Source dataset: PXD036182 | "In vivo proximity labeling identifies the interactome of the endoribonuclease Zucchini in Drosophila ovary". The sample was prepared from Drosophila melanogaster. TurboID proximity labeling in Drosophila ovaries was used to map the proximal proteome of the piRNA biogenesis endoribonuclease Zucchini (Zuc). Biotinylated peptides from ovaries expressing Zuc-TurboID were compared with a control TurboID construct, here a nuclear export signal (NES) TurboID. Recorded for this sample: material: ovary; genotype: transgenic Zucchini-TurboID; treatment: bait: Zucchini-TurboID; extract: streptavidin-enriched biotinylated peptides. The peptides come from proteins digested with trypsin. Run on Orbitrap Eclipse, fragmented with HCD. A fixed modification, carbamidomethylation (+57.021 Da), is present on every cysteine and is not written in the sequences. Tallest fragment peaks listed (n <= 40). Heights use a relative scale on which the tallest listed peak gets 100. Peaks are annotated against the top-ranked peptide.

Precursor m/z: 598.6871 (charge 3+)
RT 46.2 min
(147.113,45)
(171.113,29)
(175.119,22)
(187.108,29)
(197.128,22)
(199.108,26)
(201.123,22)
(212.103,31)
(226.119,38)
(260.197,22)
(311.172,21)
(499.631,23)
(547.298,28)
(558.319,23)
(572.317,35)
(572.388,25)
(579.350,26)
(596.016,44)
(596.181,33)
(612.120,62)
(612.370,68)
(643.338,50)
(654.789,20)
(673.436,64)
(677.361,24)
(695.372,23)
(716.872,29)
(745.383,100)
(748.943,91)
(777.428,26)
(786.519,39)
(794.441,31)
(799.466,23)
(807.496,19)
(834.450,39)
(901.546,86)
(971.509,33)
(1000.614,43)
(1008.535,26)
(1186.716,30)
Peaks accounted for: 147.113: y1, 572.388: y5, 673.436: y6, 786.519: y7, 901.546: y8, 1000.614: y9, 1186.716: y11, 748.943: y14++, 499.631: y14+++, 799.466: y15++, 197.128: b2, 695.372: b7, 794.441: b8, 1008.535: b10, 187.108: y2-NH3, 677.361: b7-H2O, 171.113: int. LG, 199.108: int. PT, 201.123: int. TV, 212.103: int. PN, 311.172: int. PNV
Peptide call: VPTPNVSVVDLTVRLGK
Conf.: 0.99
PTMs: none
Monoisotopic mass: 1793.0411 Da
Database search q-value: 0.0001